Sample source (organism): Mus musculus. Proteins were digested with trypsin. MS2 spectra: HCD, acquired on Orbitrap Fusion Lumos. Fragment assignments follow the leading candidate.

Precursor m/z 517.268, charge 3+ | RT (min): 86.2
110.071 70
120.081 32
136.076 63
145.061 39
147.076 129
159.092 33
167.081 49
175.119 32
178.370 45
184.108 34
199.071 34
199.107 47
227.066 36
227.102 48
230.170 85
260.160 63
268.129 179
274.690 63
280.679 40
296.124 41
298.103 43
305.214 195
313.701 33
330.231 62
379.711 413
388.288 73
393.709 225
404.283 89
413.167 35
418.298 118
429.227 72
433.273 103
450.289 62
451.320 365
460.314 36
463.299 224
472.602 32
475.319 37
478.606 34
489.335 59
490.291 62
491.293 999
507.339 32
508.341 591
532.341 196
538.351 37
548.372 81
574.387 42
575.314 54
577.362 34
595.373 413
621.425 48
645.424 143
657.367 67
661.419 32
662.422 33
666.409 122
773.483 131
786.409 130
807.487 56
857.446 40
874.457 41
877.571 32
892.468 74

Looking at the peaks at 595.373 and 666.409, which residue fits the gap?
With a residue mass of 71.037, alanine (A) matches the gap of 71.036.

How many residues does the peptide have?
8 residues long.

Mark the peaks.
451.320 [y1 +K[TMTpro]], 508.341 [y2 +G], 595.373 [y3 +S], 666.409 [y4 +A], 491.293 [b1 +[TMTpro]-W], 577.362 [y3-H2O], 657.367 [b3-H3PO4], 786.409 [b4-H3PO4], 857.446 [b5-H3PO4], 463.299 [a1], 145.061 [internal SG], 159.092 [immonium W], 305.214 [tag ion]

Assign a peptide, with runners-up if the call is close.
[TMTpro]-WPS[Phospho]EASGK[TMTpro] - confident

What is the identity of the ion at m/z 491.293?
m/z 491.293 is labelled b1, which refers to the first residue (W), charge 1+.